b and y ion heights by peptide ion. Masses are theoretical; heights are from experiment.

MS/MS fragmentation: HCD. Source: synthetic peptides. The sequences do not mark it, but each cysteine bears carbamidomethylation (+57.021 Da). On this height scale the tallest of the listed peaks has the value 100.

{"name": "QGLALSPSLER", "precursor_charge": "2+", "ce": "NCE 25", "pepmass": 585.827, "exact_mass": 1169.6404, "m_z": [175.119, 186.087, 299.171, 301.169, 304.162, 344.685, 370.208, 436.745, 483.293, 504.278, 570.325, 601.330, 688.362, 801.446, 872.484, 985.568, 1042.589], "rel_int": [3, 10, 28, 3, 2, 2, 16, 2, 8, 2, 4, 62, 100, 50, 47, 11, 6], "annotation": ["y1", "b2", "b3", "y5++", "y2", "y6++", "b4", "y8++", "b5", "y4", "b6", "y5", "y6", "y7", "y8", "y9", "y10"]}

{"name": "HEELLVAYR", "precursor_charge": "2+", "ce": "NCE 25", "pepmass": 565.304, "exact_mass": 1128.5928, "m_z": [267.109, 621.372, 734.456, 863.499, 992.541], "rel_int": [100, 25, 25, 100, 75], "annotation": ["b2", "y5", "y6", "y7", "y8"]}

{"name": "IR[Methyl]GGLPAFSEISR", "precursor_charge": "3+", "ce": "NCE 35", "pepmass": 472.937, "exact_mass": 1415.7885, "m_z": [175.119, 262.151, 284.208, 304.698, 340.216, 375.235, 398.251, 504.278, 511.335, 591.310, 679.425, 738.378, 809.415, 826.493, 906.468, 1042.568], "rel_int": [20, 15, 2, 21, 3, 38, 9, 35, 89, 100, 82, 54, 25, 5, 1, 1], "annotation": ["y1", "y2", "b2", "b6++", "b7++", "y3", "b4", "y4", "b5", "y5", "b7", "y6", "y7", "b8", "y8", "b10"]}

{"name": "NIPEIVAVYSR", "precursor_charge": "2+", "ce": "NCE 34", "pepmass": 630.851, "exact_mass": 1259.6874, "m_z": [175.119, 228.134, 262.151, 425.214, 517.287, 524.283, 595.320, 694.388, 807.472, 936.515, 1033.568], "rel_int": [3, 8, 2, 6, 18, 11, 32, 38, 42, 20, 100], "annotation": ["y1", "b2", "y2", "y3", "y9++", "y4", "y5", "y6", "y7", "y8", "y9"]}

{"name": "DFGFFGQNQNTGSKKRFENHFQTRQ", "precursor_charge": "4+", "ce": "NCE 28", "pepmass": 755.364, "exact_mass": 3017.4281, "m_z": [147.076, 263.103, 320.124, 467.193, 614.261, 681.837, 702.691, 740.705, 783.392, 802.399, 809.932, 851.422, 881.958, 900.444, 919.452, 932.482, 989.504, 1053.533, 1110.554, 1203.094], "rel_int": [23, 26, 40, 9, 2, 3, 5, 18, 8, 84, 2, 100, 5, 16, 59, 8, 11, 6, 10, 5], "annotation": ["y1", "b2", "b3", "b4", "b5", "y10++", "y17+++", "y18+++", "y19+++", "y20+++", "y12++", "y21+++", "y14++", "y22+++", "y23+++", "y15++", "y16++", "y17++", "y18++", "y20++"]}